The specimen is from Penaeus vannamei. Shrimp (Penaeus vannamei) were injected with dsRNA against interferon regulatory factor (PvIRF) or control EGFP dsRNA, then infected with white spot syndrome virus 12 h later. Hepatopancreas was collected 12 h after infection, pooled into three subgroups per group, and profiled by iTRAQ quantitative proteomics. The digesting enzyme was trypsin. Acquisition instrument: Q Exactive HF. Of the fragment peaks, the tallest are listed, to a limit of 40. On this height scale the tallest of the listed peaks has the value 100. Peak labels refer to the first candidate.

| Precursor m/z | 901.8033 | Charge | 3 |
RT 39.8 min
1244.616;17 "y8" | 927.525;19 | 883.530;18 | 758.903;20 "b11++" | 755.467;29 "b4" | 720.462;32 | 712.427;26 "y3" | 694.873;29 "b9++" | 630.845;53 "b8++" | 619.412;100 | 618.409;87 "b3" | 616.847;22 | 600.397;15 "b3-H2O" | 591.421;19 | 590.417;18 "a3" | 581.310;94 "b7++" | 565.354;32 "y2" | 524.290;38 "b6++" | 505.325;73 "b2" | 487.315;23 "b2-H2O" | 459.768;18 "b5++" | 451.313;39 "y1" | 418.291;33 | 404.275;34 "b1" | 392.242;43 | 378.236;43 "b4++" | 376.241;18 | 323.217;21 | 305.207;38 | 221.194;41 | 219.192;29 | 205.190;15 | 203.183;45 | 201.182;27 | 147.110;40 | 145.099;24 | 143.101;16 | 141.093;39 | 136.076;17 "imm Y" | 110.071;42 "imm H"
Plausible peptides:
1. (+304.21)-VTIHYENVQAGMESQFNK(+304.21) (prob. 0.99)
Mass error: -2.5 ppm
Cleavages seen: 14 of 17
Peptide ends: one end was not made by the enzyme
Order taken from the database: M12-Q15